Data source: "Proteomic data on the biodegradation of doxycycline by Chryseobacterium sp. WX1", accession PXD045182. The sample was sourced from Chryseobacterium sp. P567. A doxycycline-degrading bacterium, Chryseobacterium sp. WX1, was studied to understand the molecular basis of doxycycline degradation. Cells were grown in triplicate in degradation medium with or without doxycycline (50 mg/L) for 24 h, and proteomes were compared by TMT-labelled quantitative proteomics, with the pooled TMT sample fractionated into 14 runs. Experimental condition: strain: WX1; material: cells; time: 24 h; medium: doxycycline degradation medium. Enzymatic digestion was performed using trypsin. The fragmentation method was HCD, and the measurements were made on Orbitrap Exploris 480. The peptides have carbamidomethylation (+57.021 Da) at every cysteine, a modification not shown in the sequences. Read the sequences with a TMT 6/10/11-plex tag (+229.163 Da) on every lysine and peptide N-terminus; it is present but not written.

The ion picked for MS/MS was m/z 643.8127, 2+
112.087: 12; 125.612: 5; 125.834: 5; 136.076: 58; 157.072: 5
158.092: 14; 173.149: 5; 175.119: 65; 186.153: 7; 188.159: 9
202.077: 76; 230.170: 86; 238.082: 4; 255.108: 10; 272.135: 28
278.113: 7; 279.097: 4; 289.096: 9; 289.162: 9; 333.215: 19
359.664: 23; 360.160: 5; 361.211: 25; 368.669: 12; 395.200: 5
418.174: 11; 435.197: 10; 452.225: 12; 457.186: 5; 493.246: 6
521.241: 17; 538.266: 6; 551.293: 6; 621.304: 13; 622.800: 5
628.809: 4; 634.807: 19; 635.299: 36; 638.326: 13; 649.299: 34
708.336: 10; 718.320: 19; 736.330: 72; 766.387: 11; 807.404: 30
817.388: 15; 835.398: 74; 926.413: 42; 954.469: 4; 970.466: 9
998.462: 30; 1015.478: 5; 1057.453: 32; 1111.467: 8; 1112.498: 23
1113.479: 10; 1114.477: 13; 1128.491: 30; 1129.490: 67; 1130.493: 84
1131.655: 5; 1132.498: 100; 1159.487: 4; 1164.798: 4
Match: MCQSVYNR
Posterior probability: 0.99
Alternative assignments: none
Calculated mass: 1285.6110 Da; Error: -0.1 ppm; Bonds covered: 7 of 7; Neutral mass: 1285.611 Da; Termini: one end was not made by the enzyme
Peak labels:
230.170	cleaved tag
835.398	b5
736.330	b4
175.119	y1
136.076	imm Y
926.413	y7
635.299	precursor-17^2+
649.299	b3
998.462	b6
807.404	a5
272.135	y2-17
361.211	b1
1112.498	b7
634.807	precursor-18^2+
718.320	b4-18
333.215	a1
521.241	b2
817.388	b5-18
158.092	y1-17
621.304	a3
638.326	y5
452.225	y3
112.087	imm R-17
766.387	y6
435.197	y3-17
708.336	a4
289.162	y2
970.466	a6
289.096	int. CQ
278.113	int. YN
551.293	y4
493.246	a2